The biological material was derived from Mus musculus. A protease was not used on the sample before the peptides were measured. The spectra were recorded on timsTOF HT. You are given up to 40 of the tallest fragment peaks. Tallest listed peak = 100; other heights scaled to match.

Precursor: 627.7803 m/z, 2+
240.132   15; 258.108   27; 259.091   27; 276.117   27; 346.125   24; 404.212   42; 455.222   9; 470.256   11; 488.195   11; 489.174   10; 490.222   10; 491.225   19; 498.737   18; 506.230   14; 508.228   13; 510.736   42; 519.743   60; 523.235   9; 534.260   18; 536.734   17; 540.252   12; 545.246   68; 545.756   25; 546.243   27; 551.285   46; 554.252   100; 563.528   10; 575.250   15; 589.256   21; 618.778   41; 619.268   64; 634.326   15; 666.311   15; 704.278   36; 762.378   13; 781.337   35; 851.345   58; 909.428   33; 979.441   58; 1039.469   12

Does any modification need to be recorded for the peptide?
No reportable modification.

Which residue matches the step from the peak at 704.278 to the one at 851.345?
The observed gap, 147.067, agrees with the residue mass of phenylalanine (F), 147.068.

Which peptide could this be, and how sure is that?
* SEEKDDFKQE [almost certain, 99%]

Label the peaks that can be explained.
y2-18: 258.108
y2-17: 259.091
y2: 276.117
b3: 346.125
y3: 404.212
y7^2: 455.222
b8^2: 490.222
y8-18^2: 510.736
y8^2: 519.743
y4-17: 534.260
b9-18^2: 545.246
y4: 551.285
b9^2: 554.252
y9-18^2: 575.250
b5: 589.256
parent-18^2: 618.778
parent-17^2: 619.268
y5: 666.311
b6: 704.278
y6: 781.337
b7: 851.345
y7: 909.428
b8: 979.441

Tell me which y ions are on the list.
y2, y3, y4, y5, y6, y7 and y8.

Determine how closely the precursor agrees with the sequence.
Calculation gives m/z 627.7779, hence an error of +3.9 ppm.

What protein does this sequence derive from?
Osteopontin (Spp1, P10923), residues 62 to 71.

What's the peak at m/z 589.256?
What appears at m/z 589.256 is b5, namely the first 5 residues (SEEKD), charge 1+.